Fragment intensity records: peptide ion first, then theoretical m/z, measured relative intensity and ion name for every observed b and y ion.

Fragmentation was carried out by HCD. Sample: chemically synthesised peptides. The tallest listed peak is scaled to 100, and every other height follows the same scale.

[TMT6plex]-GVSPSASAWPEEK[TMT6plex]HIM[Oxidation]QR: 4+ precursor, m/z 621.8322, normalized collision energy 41
175.119: 21 "y1"
287.192: 11 "b1"
303.178: 5 "y2"
386.260: 39 "b2"
471.589: 11 "y9(3+)"
473.292: 100 "b3"
529.311: 4 "y6(2+)"
563.297: 4 "y4"
593.832: 7 "y7(2+)"
657.377: 46 "b5"
706.880: 55 "y9(2+)"
728.414: 30 "b6"
799.919: 7 "y10(2+)"
815.446: 45 "b7"
835.438: 4 "y11(2+)"
886.483: 39 "b8"

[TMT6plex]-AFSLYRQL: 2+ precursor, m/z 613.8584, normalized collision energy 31
132.102: 4 "y1"
260.160: 6 "y2"
301.207: 32 "b1"
416.262: 4 "y3"
448.276: 14 "b2"
484.282: 100 "b6(2+)"
535.308: 27 "b3"
548.311: 34 "b7(2+)"
579.325: 10 "y4"
648.392: 98 "b4"
692.409: 11 "y5"
779.441: 31 "y6"
811.455: 60 "b5"
926.509: 59 "y7"
967.556: 4 "b6"

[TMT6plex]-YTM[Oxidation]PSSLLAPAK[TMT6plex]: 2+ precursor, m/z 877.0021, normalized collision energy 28
376.276: 24 "y1"
393.234: 26 "b1"
447.313: 3 "y2"
494.281: 17 "b2"
544.366: 100 "y3"
556.847: 3 "y9(2+)"
615.403: 38 "y4"
641.317: 33 "b3"
728.487: 15 "y5"
825.401: 3 "b5"
841.571: 7 "y6"
912.433: 3 "b6"
928.603: 6 "y7"
1015.635: 2 "y8"
1025.517: 9 "b7"
1112.688: 32 "y9"
1138.602: 15 "b8"
1209.639: 30 "b9"
1259.723: 4 "y10"
1360.771: 6 "y11"
1377.729: 3 "b11"

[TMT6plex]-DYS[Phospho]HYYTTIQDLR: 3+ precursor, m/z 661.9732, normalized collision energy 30
175.119: 14 "y1"
288.203: 100 "y2"
345.197: 12 "b1"
403.230: 5 "y3"
406.663: 26 "b4(2+)"
488.194: 18 "b5(2+)"
508.260: 3 "b2"
531.289: 17 "y4"
569.726: 9 "b6(2+)"
620.250: 3 "b7(2+)"
644.373: 19 "y5"
745.420: 34 "y6"
846.468: 55 "y7"
848.858: 3 "b11(2+)"
1009.531: 48 "y8"
1172.595: 11 "y9"

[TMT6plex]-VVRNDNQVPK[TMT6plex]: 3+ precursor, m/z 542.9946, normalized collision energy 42
237.168: 9 "y2(2+)"
292.708: 7 "b3(2+)"
329.239: 8 "b1"
349.729: 4 "b4(2+)"
376.276: 32 "y1"
407.243: 38 "b5(2+)"
428.307: 10 "b2"
464.264: 5 "b6(2+)"
473.328: 100 "y2"
528.293: 28 "b7(2+)"
572.397: 6 "y3"
577.828: 7 "b8(2+)"
813.478: 5 "b5"
814.498: 5 "y5"
927.521: 7 "b6"
1055.579: 7 "b7"
1154.648: 5 "b8"